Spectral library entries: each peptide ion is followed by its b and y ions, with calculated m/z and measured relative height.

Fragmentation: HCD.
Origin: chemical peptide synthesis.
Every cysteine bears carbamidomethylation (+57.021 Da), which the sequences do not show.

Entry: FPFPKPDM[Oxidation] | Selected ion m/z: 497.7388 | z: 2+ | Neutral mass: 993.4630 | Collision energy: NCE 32
# m/e  Int.  Annotation
166.053  7  y1
245.128  43  b2
281.080  4  y2
302.144  3  y5^2
375.678  4  y6^2
378.133  65  y3
392.197  8  b3
424.205  23  y7^2
506.228  10  y4
603.281  100  y5
750.349  35  y6
829.424  1  b7
847.402  9  y7
$$$$

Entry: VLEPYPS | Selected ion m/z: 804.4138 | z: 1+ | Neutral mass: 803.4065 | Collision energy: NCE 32
# m/e  Int.  Annotation
203.103  100  y2
213.160  19  b2
342.202  8  b3
366.166  10  y3
439.255  5  b4
463.219  16  y4
592.261  2  y5
602.318  3  b5
$$$$

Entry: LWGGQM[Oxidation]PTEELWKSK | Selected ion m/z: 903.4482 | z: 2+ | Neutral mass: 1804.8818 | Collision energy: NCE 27
# m/e  Int.  Annotation
147.113  6  y1
234.145  28  y2
300.171  29  b2
357.192  6  b3
362.240  30  y3
414.214  5  b4
542.272  12  b5
548.319  24  y4
559.298  2  y9^2
632.816  5  y10^2
661.403  13  y5
689.308  21  b6
696.845  2  y11^2
725.356  14  y12^2
753.867  73  y13^2
790.446  13  y6
830.395  2  b14^2
846.906  31  y14^2
887.408  2  b8
919.488  3  y7
1020.536  6  y8
1117.589  100  y9
1145.493  6  b10
1258.577  8  b11
1264.624  20  y10
1392.683  2  y11
1444.657  6  b12
1449.704  7  y12
1506.726  35  y13
1572.752  2  b13
$$$$

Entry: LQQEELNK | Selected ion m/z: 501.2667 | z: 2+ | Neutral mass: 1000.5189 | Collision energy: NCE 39
# m/e  Int.  Annotation
147.113  33  y1
242.150  55  b2
261.156  100  y2
370.208  4  b3
374.240  47  y3
499.251  2  b4
503.282  35  y4
628.294  2  b5
632.325  32  y5
760.384  32  y6
888.442  7  y7
$$$$